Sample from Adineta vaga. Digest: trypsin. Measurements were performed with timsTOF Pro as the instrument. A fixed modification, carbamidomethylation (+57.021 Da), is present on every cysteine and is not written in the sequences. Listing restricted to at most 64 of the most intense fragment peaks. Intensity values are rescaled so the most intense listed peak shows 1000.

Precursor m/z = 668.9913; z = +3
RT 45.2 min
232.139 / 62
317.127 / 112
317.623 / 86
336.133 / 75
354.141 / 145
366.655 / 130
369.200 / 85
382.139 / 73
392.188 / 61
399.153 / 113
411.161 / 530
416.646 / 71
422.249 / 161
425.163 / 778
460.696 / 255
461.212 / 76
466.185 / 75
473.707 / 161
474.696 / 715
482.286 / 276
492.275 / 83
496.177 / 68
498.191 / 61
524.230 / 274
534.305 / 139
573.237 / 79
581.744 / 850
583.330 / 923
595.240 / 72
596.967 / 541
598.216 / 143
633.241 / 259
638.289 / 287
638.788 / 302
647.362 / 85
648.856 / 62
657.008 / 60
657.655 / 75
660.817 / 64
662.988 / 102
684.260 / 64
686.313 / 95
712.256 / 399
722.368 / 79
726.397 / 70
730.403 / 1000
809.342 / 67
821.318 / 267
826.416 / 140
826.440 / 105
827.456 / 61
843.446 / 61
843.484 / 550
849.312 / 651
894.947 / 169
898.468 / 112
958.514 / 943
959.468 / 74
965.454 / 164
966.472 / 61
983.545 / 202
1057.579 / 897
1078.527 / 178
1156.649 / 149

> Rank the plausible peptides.
SEHDENHVVDLFTLHGR, confident

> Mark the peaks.
232.139 (y2+ +GR); 369.200 (y3+ +H); 482.286 (y4+ +L); 583.330 (y5+ +T); 730.403 (y6+ +F); 843.484 (y7+ +L); 422.249 (y7++); 958.514 (y8+ +D); 1057.579 (y9+ +V); 1156.649 (y10+ +V); 647.362 (y11++ +H); 826.416 (y14++ +DEN); 894.947 (y15++ +H); 596.967 (y15+++); 959.468 (y16++ +E); 354.141 (b3+ +SEH); 598.216 (b5+ +DE); 712.256 (b6+ +N); 849.312 (b7+ +H); 425.163 (b7++); 474.696 (b8++ +V); 524.230 (b9++ +V); 581.744 (b10++ +D); 638.289 (b11++ +L); 336.133 (b3-H2O+); 416.646 (b7-NH3++); 466.185 (b8-NH3++); 573.237 (b10-NH3++); 684.260 (a6+); 821.318 (a7+); 662.988 (precursor-H2O+++); 382.139 (internal-EHD); 496.177 (internal-HDEN); 638.788 (b11++ isotope)